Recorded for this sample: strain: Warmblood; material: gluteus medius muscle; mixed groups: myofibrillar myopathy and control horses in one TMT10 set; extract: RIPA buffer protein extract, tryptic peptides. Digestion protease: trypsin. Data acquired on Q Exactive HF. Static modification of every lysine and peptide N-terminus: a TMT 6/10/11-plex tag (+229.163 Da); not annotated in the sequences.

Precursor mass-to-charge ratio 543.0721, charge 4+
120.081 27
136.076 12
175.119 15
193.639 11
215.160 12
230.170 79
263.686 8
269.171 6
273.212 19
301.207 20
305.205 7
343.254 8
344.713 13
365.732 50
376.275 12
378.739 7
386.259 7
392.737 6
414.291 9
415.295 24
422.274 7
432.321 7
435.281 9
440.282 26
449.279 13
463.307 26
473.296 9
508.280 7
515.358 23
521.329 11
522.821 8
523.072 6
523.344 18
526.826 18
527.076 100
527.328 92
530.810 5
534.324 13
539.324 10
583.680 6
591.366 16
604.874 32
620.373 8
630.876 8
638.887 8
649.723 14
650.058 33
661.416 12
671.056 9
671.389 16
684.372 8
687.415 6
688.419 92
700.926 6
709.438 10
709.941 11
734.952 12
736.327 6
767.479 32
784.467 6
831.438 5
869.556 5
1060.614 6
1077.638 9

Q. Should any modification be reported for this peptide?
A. Yes. Reportable: oxidation on M4.

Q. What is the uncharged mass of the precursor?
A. It is 2168.259 Da, since (m/z − 1.00728) × 4 gives that value.

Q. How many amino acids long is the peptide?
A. 12 amino acid residues.

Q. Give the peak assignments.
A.
* 376.275 = y1 +K
* 463.307 = y2 +S
* 591.366 = y3 +Q
* 688.419 = y4 +P
* 344.713 = y4^2
* 523.344 = y5^2 +K
* 604.874 = y6^2 +Y
* 661.416 = y7^2 +I
* 734.952 = y8^2 +F
* 193.639 = b1^2 +R
* 671.389 = y4-NH3
* 440.282 = b2-NH3
* 269.171 = b3-NH3^2
* 684.372 = b4-NH3
* 784.467 = b5-CH4SO
* 831.438 = b5-NH3
* 1060.614 = b7-CH4SO
* 527.076 = p-CH4SO^4
* 120.081 = Imm-F
* 136.076 = Imm-Y
* 230.170 = whole tag
* 527.328 = p-CH4SO^4 M+1

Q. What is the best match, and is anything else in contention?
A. RAPM[Oxidation]FIYKPQSK (prob. 99%)

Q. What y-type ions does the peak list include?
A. y1, y2, y3, y4, y5, y6, y7 and y8.

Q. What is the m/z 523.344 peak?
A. mz=523.344; ion=y5^2; description=the last 5 residues (KPQSK), charge 2+

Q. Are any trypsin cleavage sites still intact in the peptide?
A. Missed sites: 1, after R1.